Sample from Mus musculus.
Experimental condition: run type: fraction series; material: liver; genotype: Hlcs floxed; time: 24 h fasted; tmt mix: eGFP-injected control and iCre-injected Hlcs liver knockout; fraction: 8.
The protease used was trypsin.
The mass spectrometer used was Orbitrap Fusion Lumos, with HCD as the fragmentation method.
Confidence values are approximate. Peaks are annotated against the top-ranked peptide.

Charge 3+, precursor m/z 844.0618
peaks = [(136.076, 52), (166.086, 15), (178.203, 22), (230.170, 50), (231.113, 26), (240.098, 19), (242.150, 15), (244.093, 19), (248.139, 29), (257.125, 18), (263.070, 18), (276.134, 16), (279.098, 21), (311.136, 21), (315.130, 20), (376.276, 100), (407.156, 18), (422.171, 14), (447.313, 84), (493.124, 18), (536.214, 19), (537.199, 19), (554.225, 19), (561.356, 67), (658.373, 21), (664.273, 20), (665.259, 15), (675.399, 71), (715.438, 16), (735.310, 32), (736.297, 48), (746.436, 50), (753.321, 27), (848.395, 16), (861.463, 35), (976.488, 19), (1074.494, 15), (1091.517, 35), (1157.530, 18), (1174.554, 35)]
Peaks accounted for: 376.276 = y1 +K[TMT6plex], 447.313 = y2 +A, 561.356 = y3 +N, 675.399 = y4 +N, 746.436 = y5 +A, 861.463 = y6 +D, 976.488 = y7 +D, 1091.517 = y8 +D, 276.134 = b2 +QF, 554.225 = b4 +YD, 753.321 = b6 +QA, 658.373 = y4-NH3, 1074.494 = y8-NH3, 1174.554 = y9-CH4SO, 422.171 = b3-NH3, 536.214 = b4-H2O, 537.199 = b4-NH3, 664.273 = b5-H2O, 665.259 = b5-NH3, 735.310 = b6-H2O, 736.297 = b6-NH3, 848.395 = b7-H2O, 248.139 = a2, 242.150 = LQ internal, 244.093 = DQ internal, 257.125 = QQ internal, 263.070 = M[Oxidation]D internal, 279.098 = YD internal, 315.130 = DQA internal, 407.156 = YDQ internal, 493.124 = M[Oxidation]DDD internal, 136.076 = imm(Y), 230.170 = whole tag
Putative peptide: QFYDQALQQAVM[Oxidation]DDDANNAK[TMT6plex]
Certainty: 0.99
PTMs: oxidation on M12 and a TMT 6/10/11-plex tag on K20 | Elemental formula: C104[13C]4H165N28[15N]O39S | Precursor mass error: -0.4 ppm | Matched intensity: 88% | Bond coverage: 11 of 19 | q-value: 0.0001 | Protein: CD81 antigen (Cd81, P35762) | Organism: Mus musculus | Order not shown by the fragments: Q1-F2, Y3-D4, Q5-A6, L7-M12